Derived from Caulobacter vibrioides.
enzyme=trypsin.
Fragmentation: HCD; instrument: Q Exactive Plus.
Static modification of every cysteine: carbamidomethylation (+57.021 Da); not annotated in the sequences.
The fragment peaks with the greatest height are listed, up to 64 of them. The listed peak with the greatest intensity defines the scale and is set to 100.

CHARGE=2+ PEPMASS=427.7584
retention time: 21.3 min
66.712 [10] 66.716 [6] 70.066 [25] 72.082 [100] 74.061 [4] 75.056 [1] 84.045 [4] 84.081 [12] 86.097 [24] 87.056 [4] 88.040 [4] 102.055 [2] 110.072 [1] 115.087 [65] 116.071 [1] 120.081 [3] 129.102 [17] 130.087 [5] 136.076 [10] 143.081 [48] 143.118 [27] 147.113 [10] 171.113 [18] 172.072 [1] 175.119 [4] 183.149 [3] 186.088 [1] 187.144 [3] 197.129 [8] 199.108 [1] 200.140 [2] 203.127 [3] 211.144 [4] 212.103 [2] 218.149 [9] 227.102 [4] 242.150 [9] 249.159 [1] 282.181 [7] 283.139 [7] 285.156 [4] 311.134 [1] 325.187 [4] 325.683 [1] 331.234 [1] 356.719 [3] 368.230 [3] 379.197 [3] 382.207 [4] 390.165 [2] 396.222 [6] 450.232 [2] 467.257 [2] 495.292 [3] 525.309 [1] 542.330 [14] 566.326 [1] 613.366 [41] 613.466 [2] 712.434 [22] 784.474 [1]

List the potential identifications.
{"AAVANPLAK": "almost certain, 99%"}

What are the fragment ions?
70.066 imm. P
72.082 imm. V
84.081 imm. K-NH3
86.097 imm. L/I
87.056 imm. N
115.087 a2
129.102 y1-H2O
130.087 y1-NH3
143.081 b2
143.118 int AV-CO
147.113 y1
171.113 int AV
183.149 int PL-CO
186.088 int AN
200.140 y2-H2O
211.144 int PL
212.103 int NP
218.149 y2
242.150 b3
282.181 int PLA
283.139 int ANP
285.156 int VAN
325.187 int NPL
331.234 y3
356.719 y7++
382.207 int VANP
396.222 int ANPL
542.330 y5
613.366 y6
712.434 y7

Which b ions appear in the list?
b2 and b3.

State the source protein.
Peptidase, M16 family (CCNA_02721, A0A0H3CCX1), residues 728 to 736.

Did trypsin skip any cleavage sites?
Missed sites: 0.